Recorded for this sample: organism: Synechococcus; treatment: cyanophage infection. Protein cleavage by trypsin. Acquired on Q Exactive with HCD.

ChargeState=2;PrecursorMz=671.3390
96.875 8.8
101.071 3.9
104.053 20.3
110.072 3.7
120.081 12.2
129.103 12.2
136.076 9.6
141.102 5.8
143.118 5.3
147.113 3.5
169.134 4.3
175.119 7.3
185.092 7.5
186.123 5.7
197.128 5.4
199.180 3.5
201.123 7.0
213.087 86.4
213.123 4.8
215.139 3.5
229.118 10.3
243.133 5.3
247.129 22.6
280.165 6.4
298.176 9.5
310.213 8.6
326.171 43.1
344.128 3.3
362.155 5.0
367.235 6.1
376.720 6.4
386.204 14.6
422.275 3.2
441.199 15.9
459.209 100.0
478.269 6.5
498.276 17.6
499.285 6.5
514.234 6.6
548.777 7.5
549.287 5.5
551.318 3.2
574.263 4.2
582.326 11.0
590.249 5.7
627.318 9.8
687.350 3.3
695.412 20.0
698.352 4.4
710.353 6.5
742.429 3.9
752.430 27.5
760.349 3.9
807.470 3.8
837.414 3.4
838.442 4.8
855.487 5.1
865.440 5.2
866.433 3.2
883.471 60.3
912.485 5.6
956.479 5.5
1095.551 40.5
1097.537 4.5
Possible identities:
1. K(+57.02)AEPVLGMPDLD (confidence 40%)
2. (+57.02)-KAEPVLGMPDLD (confidence 25%)
3. KAE(+57.02)PVLGMPDLD (confidence 20%)
Same sequence; the site is what is uncertain.
Neutral mass: 1340.663 Da
Annotation for the first candidate:
Imm-M: 104.053
int PV-28: 169.134
int PD-28: 185.092
int PV: 197.128
int PD: 213.087
y2-18: 229.118
y2: 247.129
int PVL: 310.213
int EPV: 326.171
int MPD: 344.128
y3: 362.155
int PVLG: 367.235
b7(2+): 376.720
b3: 386.204
y4-18: 441.199
y4: 459.209
int PVLGM: 498.276
b5: 582.326
y5: 590.249
b6: 695.412
b7: 752.430
y7: 760.349
b8: 883.471
y9: 956.479
b10: 1095.551